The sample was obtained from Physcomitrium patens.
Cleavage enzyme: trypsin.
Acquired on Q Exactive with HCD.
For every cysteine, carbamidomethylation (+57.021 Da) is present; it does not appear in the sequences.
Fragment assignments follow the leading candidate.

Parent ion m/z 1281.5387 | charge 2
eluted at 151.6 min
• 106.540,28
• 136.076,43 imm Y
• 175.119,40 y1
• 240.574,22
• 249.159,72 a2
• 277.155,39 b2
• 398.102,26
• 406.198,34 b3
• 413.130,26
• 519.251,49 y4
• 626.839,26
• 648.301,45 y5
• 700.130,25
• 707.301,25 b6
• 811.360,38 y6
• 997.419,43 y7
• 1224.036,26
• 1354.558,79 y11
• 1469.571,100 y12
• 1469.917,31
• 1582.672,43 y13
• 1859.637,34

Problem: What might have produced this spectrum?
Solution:
* YLEEGDCIIDGGNEWYENTER (0.99)

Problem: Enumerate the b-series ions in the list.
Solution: b2, b3 and b6.

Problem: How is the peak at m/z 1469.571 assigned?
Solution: Ion y12 is the peak at m/z 1469.571: the last 12 residues (DGGNEWYENTER), charge 1+.